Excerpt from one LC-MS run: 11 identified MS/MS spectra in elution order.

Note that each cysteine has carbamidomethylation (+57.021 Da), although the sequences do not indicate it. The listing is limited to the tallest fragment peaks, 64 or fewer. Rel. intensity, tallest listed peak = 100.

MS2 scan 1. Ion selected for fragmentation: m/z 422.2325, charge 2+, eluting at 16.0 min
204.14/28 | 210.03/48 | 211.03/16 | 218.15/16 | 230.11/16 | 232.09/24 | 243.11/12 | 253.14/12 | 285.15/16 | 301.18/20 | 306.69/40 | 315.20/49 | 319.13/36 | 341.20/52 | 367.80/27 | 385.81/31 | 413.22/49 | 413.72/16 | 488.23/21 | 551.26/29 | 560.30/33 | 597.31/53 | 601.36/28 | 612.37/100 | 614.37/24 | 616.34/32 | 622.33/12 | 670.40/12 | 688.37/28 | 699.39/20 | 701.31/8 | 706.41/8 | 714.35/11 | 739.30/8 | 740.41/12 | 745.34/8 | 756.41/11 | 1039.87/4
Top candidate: SGSPTVPAK
Certainty: 90%
Peak assignments:
204.14/28 "unknown" | 210.03/48 "unknown" | 211.03/16 "unknown" | 218.15/16 "y2" | 230.11/16 "unknown" | 232.09/24 "b3" | 243.11/12 "unknown" | 253.14/12 "unknown" | 285.15/16 "unknown" | 301.18/20 "unknown" | 306.69/40 "y6(2+)" | 315.20/49 "y3" | 319.13/36 "unknown" | 341.20/52 "y7-H2O(2+)" | 367.80/27 "unknown" | 385.81/31 "unknown" | 413.22/49 "p-H2O(2+)" | 413.72/16 "p-NH3(2+)" | 488.23/21 "unknown" | 551.26/29 "unknown" | 560.30/33 "unknown" | 597.31/53 "unknown" | 601.36/28 "unknown" | 612.37/100 "y6" | 614.37/24 "unknown" | 616.34/32 "unknown" | 622.33/12 "unknown" | 670.40/12 "unknown" | 688.37/28 "unknown" | 699.39/20 "unknown" | 701.31/8 "unknown" | 706.41/8 "unknown" | 714.35/11 "unknown" | 739.30/8 "unknown" | 740.41/12 "unknown" | 745.34/8 "unknown" | 756.41/11 "y8" | 1039.87/4 "unknown"

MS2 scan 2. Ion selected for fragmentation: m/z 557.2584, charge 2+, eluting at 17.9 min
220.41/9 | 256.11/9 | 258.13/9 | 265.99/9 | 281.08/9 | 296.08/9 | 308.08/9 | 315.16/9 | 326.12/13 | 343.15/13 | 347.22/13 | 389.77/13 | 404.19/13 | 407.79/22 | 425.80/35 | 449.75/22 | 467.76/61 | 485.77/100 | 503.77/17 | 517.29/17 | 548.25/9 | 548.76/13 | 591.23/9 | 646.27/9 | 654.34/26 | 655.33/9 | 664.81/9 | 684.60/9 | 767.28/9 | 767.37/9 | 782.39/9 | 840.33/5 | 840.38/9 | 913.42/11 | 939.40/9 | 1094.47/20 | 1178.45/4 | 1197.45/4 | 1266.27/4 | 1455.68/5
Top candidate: AEMQHLNDR
Certainty: 90%
Peak assignments:
220.41/9 "unknown" | 256.11/9 "unknown" | 258.13/9 "unknown" | 265.99/9 "unknown" | 281.08/9 "unknown" | 296.08/9 "unknown" | 308.08/9 "unknown" | 315.16/9 "unknown" | 326.12/13 "unknown" | 343.15/13 "unknown" | 347.22/13 "unknown" | 389.77/13 "unknown" | 404.19/13 "y3" | 407.79/22 "unknown" | 425.80/35 "unknown" | 449.75/22 "unknown" | 467.76/61 "unknown" | 485.77/100 "unknown" | 503.77/17 "unknown" | 517.29/17 "unknown" | 548.25/9 "p-H2O(2+)" | 548.76/13 "unknown" | 591.23/9 "unknown" | 646.27/9 "unknown" | 654.34/26 "y5" | 655.33/9 "unknown" | 664.81/9 "unknown" | 684.60/9 "unknown" | 767.28/9 "unknown" | 767.37/9 "unknown" | 782.39/9 "y6" | 840.33/5 "unknown" | 840.38/9 "unknown" | 913.42/11 "y7" | 939.40/9 "b8" | 1094.47/20 "unknown" | 1178.45/4 "unknown" | 1197.45/4 "unknown" | 1266.27/4 "unknown" | 1455.68/5 "unknown"

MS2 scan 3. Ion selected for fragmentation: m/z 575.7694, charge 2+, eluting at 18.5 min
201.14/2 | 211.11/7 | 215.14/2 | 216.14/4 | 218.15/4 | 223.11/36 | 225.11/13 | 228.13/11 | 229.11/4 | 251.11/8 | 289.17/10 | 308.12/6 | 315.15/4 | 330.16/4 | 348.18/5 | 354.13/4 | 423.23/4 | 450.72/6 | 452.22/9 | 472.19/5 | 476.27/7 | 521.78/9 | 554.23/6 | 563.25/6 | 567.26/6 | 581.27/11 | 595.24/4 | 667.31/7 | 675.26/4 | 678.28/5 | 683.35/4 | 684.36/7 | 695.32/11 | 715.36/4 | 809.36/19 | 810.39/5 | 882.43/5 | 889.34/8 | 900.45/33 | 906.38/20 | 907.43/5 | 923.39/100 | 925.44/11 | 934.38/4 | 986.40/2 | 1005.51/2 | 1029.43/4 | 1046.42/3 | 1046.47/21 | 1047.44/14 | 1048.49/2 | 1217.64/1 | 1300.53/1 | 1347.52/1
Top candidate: NINNNEYNR
Certainty: 90%
Peak assignments:
201.14/2 "unknown" | 211.11/7 "b2-NH3" | 215.14/2 "unknown" | 216.14/4 "unknown" | 218.15/4 "unknown" | 223.11/36 "unknown" | 225.11/13 "unknown" | 228.13/11 "b2" | 229.11/4 "unknown" | 251.11/8 "unknown" | 289.17/10 "y2" | 308.12/6 "unknown" | 315.15/4 "unknown" | 330.16/4 "unknown" | 348.18/5 "unknown" | 354.13/4 "unknown" | 423.23/4 "unknown" | 450.72/6 "unknown" | 452.22/9 "y3" | 472.19/5 "unknown" | 476.27/7 "unknown" | 521.78/9 "unknown" | 554.23/6 "unknown" | 563.25/6 "y4-H2O" | 567.26/6 "p-NH3(2+)" | 581.27/11 "y4" | 595.24/4 "unknown" | 667.31/7 "unknown" | 675.26/4 "unknown" | 678.28/5 "y5-NH3" | 683.35/4 "unknown" | 684.36/7 "unknown" | 695.32/11 "y5" | 715.36/4 "unknown" | 809.36/19 "y6" | 810.39/5 "unknown" | 882.43/5 "unknown" | 889.34/8 "unknown" | 900.45/33 "unknown" | 906.38/20 "y7-NH3" | 907.43/5 "unknown" | 923.39/100 "y7" | 925.44/11 "unknown" | 934.38/4 "unknown" | 986.40/2 "unknown" | 1005.51/2 "unknown" | 1029.43/4 "unknown" | 1046.42/3 "unknown" | 1046.47/21 "unknown" | 1047.44/14 "unknown" | 1048.49/2 "unknown" | 1217.64/1 "unknown" | 1300.53/1 "unknown" | 1347.52/1 "unknown"

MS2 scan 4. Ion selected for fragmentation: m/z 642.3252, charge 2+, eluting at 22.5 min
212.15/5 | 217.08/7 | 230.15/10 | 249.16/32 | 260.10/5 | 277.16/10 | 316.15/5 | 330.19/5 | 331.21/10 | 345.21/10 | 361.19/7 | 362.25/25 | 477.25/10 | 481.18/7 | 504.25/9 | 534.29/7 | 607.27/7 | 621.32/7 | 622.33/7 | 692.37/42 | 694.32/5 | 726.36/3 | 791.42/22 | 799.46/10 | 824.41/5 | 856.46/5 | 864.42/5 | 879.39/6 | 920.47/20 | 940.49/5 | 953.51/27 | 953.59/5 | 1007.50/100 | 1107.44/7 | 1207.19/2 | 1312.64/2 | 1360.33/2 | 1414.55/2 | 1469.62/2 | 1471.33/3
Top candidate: YLSEVASGDSKK
Certainty: 99%
Peak assignments:
212.15/5 "unknown" | 217.08/7 "unknown" | 230.15/10 "unknown" | 249.16/32 "a2" | 260.10/5 "unknown" | 277.16/10 "b2" | 316.15/5 "internal SEV" | 330.19/5 "unknown" | 331.21/10 "unknown" | 345.21/10 "y3-NH3" | 361.19/7 "unknown" | 362.25/25 "y3" | 477.25/10 "unknown" | 481.18/7 "unknown" | 504.25/9 "y10(2+)" | 534.29/7 "y5" | 607.27/7 "unknown" | 621.32/7 "y6" | 622.33/7 "unknown" | 692.37/42 "y7" | 694.32/5 "unknown" | 726.36/3 "unknown" | 791.42/22 "y8" | 799.46/10 "unknown" | 824.41/5 "unknown" | 856.46/5 "unknown" | 864.42/5 "unknown" | 879.39/6 "unknown" | 920.47/20 "y9" | 940.49/5 "unknown" | 953.51/27 "unknown" | 953.59/5 "unknown" | 1007.50/100 "y10" | 1107.44/7 "unknown" | 1207.19/2 "unknown" | 1312.64/2 "unknown" | 1360.33/2 "unknown" | 1414.55/2 "unknown" | 1469.62/2 "unknown" | 1471.33/3 "unknown"

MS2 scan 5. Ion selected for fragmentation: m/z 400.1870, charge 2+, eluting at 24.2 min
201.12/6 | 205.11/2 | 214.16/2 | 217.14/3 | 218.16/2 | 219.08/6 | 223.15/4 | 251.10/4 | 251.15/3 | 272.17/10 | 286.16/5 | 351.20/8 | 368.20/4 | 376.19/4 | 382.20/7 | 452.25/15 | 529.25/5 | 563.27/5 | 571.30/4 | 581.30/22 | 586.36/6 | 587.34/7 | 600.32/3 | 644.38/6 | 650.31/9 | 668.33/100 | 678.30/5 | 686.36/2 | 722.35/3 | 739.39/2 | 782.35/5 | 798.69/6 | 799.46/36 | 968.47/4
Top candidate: MSETGFK
Certainty: 99%
Peak assignments:
201.12/6 "unknown" | 205.11/2 "unknown" | 214.16/2 "unknown" | 217.14/3 "unknown" | 218.16/2 "unknown" | 219.08/6 "b2" | 223.15/4 "unknown" | 251.10/4 "unknown" | 251.15/3 "unknown" | 272.17/10 "unknown" | 286.16/5 "unknown" | 351.20/8 "y3" | 368.20/4 "unknown" | 376.19/4 "unknown" | 382.20/7 "unknown" | 452.25/15 "y4" | 529.25/5 "unknown" | 563.27/5 "unknown" | 571.30/4 "unknown" | 581.30/22 "y5" | 586.36/6 "unknown" | 587.34/7 "unknown" | 600.32/3 "unknown" | 644.38/6 "unknown" | 650.31/9 "y6-H2O" | 668.33/100 "y6" | 678.30/5 "unknown" | 686.36/2 "unknown" | 722.35/3 "unknown" | 739.39/2 "unknown" | 782.35/5 "unknown" | 798.69/6 "unknown" | 799.46/36 "unknown" | 968.47/4 "unknown"

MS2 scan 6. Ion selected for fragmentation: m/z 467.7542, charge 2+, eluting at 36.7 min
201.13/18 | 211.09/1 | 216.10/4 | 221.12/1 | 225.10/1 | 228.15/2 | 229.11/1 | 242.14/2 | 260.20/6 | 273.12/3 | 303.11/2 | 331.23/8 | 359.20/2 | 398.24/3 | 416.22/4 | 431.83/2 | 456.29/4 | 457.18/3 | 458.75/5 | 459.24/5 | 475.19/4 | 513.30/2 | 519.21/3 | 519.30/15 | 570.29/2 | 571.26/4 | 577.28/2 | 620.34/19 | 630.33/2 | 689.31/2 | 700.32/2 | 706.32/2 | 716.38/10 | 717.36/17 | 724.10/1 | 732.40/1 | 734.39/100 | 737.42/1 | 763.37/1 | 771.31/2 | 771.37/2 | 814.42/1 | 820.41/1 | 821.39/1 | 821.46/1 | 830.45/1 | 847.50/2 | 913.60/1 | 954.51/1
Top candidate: SLNTGMALK
Certainty: 99%
Peak assignments:
201.13/18 "b2" | 211.09/1 "unknown" | 216.10/4 "internal NT" | 221.12/1 "unknown" | 225.10/1 "unknown" | 228.15/2 "unknown" | 229.11/1 "unknown" | 242.14/2 "unknown" | 260.20/6 "y2" | 273.12/3 "unknown" | 303.11/2 "unknown" | 331.23/8 "y3" | 359.20/2 "unknown" | 398.24/3 "unknown" | 416.22/4 "b4" | 431.83/2 "unknown" | 456.29/4 "unknown" | 457.18/3 "unknown" | 458.75/5 "p-H2O(2+)" | 459.24/5 "p-NH3(2+)" | 475.19/4 "unknown" | 513.30/2 "unknown" | 519.21/3 "unknown" | 519.30/15 "y5" | 570.29/2 "unknown" | 571.26/4 "unknown" | 577.28/2 "unknown" | 620.34/19 "y6" | 630.33/2 "unknown" | 689.31/2 "unknown" | 700.32/2 "unknown" | 706.32/2 "unknown" | 716.38/10 "y7-H2O" | 717.36/17 "y7-NH3" | 724.10/1 "unknown" | 732.40/1 "unknown" | 734.39/100 "y7" | 737.42/1 "unknown" | 763.37/1 "unknown" | 771.31/2 "unknown" | 771.37/2 "b8-NH3" | 814.42/1 "unknown" | 820.41/1 "unknown" | 821.39/1 "unknown" | 821.46/1 "unknown" | 830.45/1 "y8-NH3" | 847.50/2 "unknown" | 913.60/1 "unknown" | 954.51/1 "unknown"

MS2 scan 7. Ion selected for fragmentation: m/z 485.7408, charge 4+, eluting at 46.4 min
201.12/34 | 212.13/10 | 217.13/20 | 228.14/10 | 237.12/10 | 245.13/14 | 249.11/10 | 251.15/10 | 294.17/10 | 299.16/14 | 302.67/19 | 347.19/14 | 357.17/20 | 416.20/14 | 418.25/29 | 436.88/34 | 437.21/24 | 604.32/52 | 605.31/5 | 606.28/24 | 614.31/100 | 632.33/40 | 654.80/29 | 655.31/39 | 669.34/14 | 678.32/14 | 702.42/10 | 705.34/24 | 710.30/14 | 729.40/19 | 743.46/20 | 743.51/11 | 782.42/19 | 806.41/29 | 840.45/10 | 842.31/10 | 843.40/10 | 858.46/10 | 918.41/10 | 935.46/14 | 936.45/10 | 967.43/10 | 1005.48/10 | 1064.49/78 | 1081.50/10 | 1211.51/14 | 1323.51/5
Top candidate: FKLNEPFEETTADDRK
Certainty: 90%
Peak assignments:
201.12/34 "unknown" | 212.13/10 "unknown" | 217.13/20 "unknown" | 228.14/10 "unknown" | 237.12/10 "unknown" | 245.13/14 "unknown" | 249.11/10 "unknown" | 251.15/10 "unknown" | 294.17/10 "unknown" | 299.16/14 "unknown" | 302.67/19 "unknown" | 347.19/14 "unknown" | 357.17/20 "unknown" | 416.20/14 "unknown" | 418.25/29 "y3" | 436.88/34 "y11(3+)" | 437.21/24 "unknown" | 604.32/52 "y5" | 605.31/5 "unknown" | 606.28/24 "y10(2+)" | 614.31/100 "unknown" | 632.33/40 "unknown" | 654.80/29 "y11(2+)" | 655.31/39 "unknown" | 669.34/14 "unknown" | 678.32/14 "unknown" | 702.42/10 "unknown" | 705.34/24 "y6" | 710.30/14 "unknown" | 729.40/19 "b6" | 743.46/20 "unknown" | 743.51/11 "unknown" | 782.42/19 "unknown" | 806.41/29 "y7" | 840.45/10 "unknown" | 842.31/10 "unknown" | 843.40/10 "unknown" | 858.46/10 "b7-H2O" | 918.41/10 "y8-NH3" | 935.46/14 "y8" | 936.45/10 "unknown" | 967.43/10 "unknown" | 1005.48/10 "b8" | 1064.49/78 "y9" | 1081.50/10 "unknown" | 1211.51/14 "unknown" | 1323.51/5 "unknown"

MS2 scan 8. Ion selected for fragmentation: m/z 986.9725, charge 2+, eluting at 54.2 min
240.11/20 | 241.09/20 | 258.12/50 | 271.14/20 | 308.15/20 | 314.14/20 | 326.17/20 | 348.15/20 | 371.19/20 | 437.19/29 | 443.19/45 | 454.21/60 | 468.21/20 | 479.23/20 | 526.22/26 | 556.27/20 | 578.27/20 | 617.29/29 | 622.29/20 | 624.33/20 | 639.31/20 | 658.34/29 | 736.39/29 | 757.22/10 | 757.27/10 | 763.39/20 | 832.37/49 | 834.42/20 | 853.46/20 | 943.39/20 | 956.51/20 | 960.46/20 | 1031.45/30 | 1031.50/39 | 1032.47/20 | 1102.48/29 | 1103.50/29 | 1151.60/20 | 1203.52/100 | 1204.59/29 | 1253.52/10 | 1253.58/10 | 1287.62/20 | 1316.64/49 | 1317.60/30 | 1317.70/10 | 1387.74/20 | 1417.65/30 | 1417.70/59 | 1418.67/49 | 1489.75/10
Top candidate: GQQEITITAAQSQYCFK
Certainty: 99%
Peak assignments:
240.11/20 "unknown" | 241.09/20 "unknown" | 258.12/50 "unknown" | 271.14/20 "unknown" | 308.15/20 "unknown" | 314.14/20 "b3" | 326.17/20 "unknown" | 348.15/20 "unknown" | 371.19/20 "internal QEI" | 437.19/29 "y3-NH3" | 443.19/45 "b4" | 454.21/60 "y3" | 468.21/20 "unknown" | 479.23/20 "unknown" | 526.22/26 "unknown" | 556.27/20 "b5" | 578.27/20 "unknown" | 617.29/29 "unknown" | 622.29/20 "unknown" | 624.33/20 "unknown" | 639.31/20 "b6-H2O" | 658.34/29 "unknown" | 736.39/29 "unknown" | 757.22/10 "unknown" | 757.27/10 "unknown" | 763.39/20 "unknown" | 832.37/49 "y6" | 834.42/20 "unknown" | 853.46/20 "unknown" | 943.39/20 "y7-NH3" | 956.51/20 "unknown" | 960.46/20 "unknown" | 1031.45/30 "y8" | 1031.50/39 "unknown" | 1032.47/20 "unknown" | 1102.48/29 "y9" | 1103.50/29 "unknown" | 1151.60/20 "unknown" | 1203.52/100 "unknown" | 1204.59/29 "unknown" | 1253.52/10 "unknown" | 1253.58/10 "unknown" | 1287.62/20 "unknown" | 1316.64/49 "y11" | 1317.60/30 "unknown" | 1317.70/10 "unknown" | 1387.74/20 "unknown" | 1417.65/30 "unknown" | 1417.70/59 "y12" | 1418.67/49 "unknown" | 1489.75/10 "unknown"

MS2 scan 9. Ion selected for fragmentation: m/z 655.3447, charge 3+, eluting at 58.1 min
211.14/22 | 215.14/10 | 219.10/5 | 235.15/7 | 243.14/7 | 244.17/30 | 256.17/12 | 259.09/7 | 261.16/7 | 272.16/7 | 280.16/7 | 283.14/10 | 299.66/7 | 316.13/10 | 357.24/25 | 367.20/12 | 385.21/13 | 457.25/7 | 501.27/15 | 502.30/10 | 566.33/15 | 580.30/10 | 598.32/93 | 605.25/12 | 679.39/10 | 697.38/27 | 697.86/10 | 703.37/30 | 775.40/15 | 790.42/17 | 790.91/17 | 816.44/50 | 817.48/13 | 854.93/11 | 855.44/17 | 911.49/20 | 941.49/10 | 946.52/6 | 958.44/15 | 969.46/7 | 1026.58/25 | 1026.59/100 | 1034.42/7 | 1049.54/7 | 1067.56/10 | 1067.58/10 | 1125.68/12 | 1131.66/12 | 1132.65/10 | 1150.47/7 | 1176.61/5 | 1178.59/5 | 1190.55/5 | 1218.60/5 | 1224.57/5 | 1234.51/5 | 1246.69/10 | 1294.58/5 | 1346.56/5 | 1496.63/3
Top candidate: AAIEWFDGKEFQGKPLK
Certainty: 99%
Peak assignments:
211.14/22 "unknown" | 215.14/10 "unknown" | 219.10/5 "unknown" | 235.15/7 "unknown" | 243.14/7 "unknown" | 244.17/30 "unknown" | 256.17/12 "b3" | 259.09/7 "unknown" | 261.16/7 "unknown" | 272.16/7 "unknown" | 280.16/7 "unknown" | 283.14/10 "unknown" | 299.66/7 "unknown" | 316.13/10 "unknown" | 357.24/25 "unknown" | 367.20/12 "b4-H2O" | 385.21/13 "b4" | 457.25/7 "unknown" | 501.27/15 "unknown" | 502.30/10 "unknown" | 566.33/15 "y10(2+)" | 580.30/10 "unknown" | 598.32/93 "unknown" | 605.25/12 "unknown" | 679.39/10 "unknown" | 697.38/27 "y12(2+)" | 697.86/10 "unknown" | 703.37/30 "unknown" | 775.40/15 "unknown" | 790.42/17 "y13(2+)" | 790.91/17 "unknown" | 816.44/50 "unknown" | 817.48/13 "unknown" | 854.93/11 "y14(2+)" | 855.44/17 "unknown" | 911.49/20 "y15(2+)" | 941.49/10 "unknown" | 946.52/6 "unknown" | 958.44/15 "unknown" | 969.46/7 "unknown" | 1026.58/25 "unknown" | 1026.59/100 "unknown" | 1034.42/7 "unknown" | 1049.54/7 "unknown" | 1067.56/10 "unknown" | 1067.58/10 "unknown" | 1125.68/12 "unknown" | 1131.66/12 "y10" | 1132.65/10 "unknown" | 1150.47/7 "unknown" | 1176.61/5 "unknown" | 1178.59/5 "unknown" | 1190.55/5 "unknown" | 1218.60/5 "unknown" | 1224.57/5 "unknown" | 1234.51/5 "unknown" | 1246.69/10 "y11" | 1294.58/5 "unknown" | 1346.56/5 "unknown" | 1496.63/3 "unknown"

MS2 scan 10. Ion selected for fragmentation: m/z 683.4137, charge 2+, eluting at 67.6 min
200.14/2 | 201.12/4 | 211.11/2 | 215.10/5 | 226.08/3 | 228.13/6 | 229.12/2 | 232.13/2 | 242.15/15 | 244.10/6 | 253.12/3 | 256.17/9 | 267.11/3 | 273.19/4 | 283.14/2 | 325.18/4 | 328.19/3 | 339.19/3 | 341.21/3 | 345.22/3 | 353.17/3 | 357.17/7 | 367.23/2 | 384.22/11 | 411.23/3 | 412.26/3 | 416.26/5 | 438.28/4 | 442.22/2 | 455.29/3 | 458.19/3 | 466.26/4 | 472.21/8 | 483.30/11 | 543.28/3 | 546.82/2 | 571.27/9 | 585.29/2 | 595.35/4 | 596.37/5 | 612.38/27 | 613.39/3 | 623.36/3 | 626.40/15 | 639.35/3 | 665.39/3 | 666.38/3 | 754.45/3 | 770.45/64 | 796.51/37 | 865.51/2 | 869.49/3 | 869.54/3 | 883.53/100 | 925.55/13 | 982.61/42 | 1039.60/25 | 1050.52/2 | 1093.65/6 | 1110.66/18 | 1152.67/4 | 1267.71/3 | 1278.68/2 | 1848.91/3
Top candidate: AALQVLSAPNLLR
Certainty: 90%
Peak assignments:
200.14/2 "internal QV-CO" | 201.12/4 "internal LS" | 211.11/2 "unknown" | 215.10/5 "unknown" | 226.08/3 "unknown" | 228.13/6 "internal QV" | 229.12/2 "unknown" | 232.13/2 "unknown" | 242.15/15 "internal LQ" | 244.10/6 "unknown" | 253.12/3 "unknown" | 256.17/9 "b3" | 267.11/3 "unknown" | 273.19/4 "unknown" | 283.14/2 "internal APN" | 325.18/4 "unknown" | 328.19/3 "unknown" | 339.19/3 "unknown" | 341.21/3 "unknown" | 345.22/3 "unknown" | 353.17/3 "unknown" | 357.17/7 "unknown" | 367.23/2 "unknown" | 384.22/11 "b4" | 411.23/3 "unknown" | 412.26/3 "internal ALQV" | 416.26/5 "unknown" | 438.28/4 "unknown" | 442.22/2 "unknown" | 455.29/3 "unknown" | 458.19/3 "unknown" | 466.26/4 "b5-NH3" | 472.21/8 "unknown" | 483.30/11 "b5" | 543.28/3 "unknown" | 546.82/2 "y10-H2O(2+)" | 571.27/9 "unknown" | 585.29/2 "unknown" | 595.35/4 "y5-NH3" | 596.37/5 "b6" | 612.38/27 "y5" | 613.39/3 "unknown" | 623.36/3 "unknown" | 626.40/15 "unknown" | 639.35/3 "unknown" | 665.39/3 "b7-H2O" | 666.38/3 "b7-NH3" | 754.45/3 "b8" | 770.45/64 "y7" | 796.51/37 "unknown" | 865.51/2 "unknown" | 869.49/3 "unknown" | 869.54/3 "unknown" | 883.53/100 "y8" | 925.55/13 "unknown" | 982.61/42 "y9" | 1039.60/25 "unknown" | 1050.52/2 "unknown" | 1093.65/6 "y10-NH3" | 1110.66/18 "y10" | 1152.67/4 "unknown" | 1267.71/3 "unknown" | 1278.68/2 "unknown" | 1848.91/3 "unknown"

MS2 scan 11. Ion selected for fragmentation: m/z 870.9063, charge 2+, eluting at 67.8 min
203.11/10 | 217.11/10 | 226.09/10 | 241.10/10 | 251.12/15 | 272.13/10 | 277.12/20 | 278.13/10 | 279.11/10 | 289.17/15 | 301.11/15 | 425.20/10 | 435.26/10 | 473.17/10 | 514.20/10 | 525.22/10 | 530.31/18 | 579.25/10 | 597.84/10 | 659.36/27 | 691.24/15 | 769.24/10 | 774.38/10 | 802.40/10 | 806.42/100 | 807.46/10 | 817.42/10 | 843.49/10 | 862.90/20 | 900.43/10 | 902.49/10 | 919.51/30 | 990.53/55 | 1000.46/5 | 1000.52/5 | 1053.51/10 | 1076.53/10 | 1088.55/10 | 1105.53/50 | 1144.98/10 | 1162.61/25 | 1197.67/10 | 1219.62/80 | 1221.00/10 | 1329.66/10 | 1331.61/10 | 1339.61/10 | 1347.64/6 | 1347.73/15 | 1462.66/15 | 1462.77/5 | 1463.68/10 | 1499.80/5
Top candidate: MFDQGGDAIFEQLNR
Certainty: 90%
Peak assignments:
203.11/10 "unknown" | 217.11/10 "unknown" | 226.09/10 "unknown" | 241.10/10 "unknown" | 251.12/15 "a2" | 272.13/10 "y2-NH3" | 277.12/20 "unknown" | 278.13/10 "unknown" | 279.11/10 "b2" | 289.17/15 "unknown" | 301.11/15 "unknown" | 425.20/10 "unknown" | 435.26/10 "unknown" | 473.17/10 "unknown" | 514.20/10 "unknown" | 525.22/10 "unknown" | 530.31/18 "y4" | 579.25/10 "unknown" | 597.84/10 "unknown" | 659.36/27 "y5" | 691.24/15 "unknown" | 769.24/10 "unknown" | 774.38/10 "unknown" | 802.40/10 "unknown" | 806.42/100 "y6" | 807.46/10 "unknown" | 817.42/10 "unknown" | 843.49/10 "unknown" | 862.90/20 "unknown" | 900.43/10 "unknown" | 902.49/10 "y7-NH3" | 919.51/30 "y7" | 990.53/55 "y8" | 1000.46/5 "unknown" | 1000.52/5 "unknown" | 1053.51/10 "unknown" | 1076.53/10 "unknown" | 1088.55/10 "y9-NH3" | 1105.53/50 "unknown" | 1144.98/10 "unknown" | 1162.61/25 "y10" | 1197.67/10 "unknown" | 1219.62/80 "y11" | 1221.00/10 "unknown" | 1329.66/10 "y12-H2O" | 1331.61/10 "unknown" | 1339.61/10 "unknown" | 1347.64/6 "unknown" | 1347.73/15 "unknown" | 1462.66/15 "unknown" | 1462.77/5 "unknown" | 1463.68/10 "unknown" | 1499.80/5 "unknown"

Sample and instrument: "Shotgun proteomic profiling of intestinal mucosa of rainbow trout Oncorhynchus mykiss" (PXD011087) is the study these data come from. Organism(s): Oncorhynchus mykiss. Experimental condition: material: posterior intestinal mucosa; treatment: mock exposure (sterile tryptic soya broth); time: 3 days post exposure; extract: FASP tryptic digest. Protease for the digest: trypsin. The mass spectrometer was TripleTOF 5600.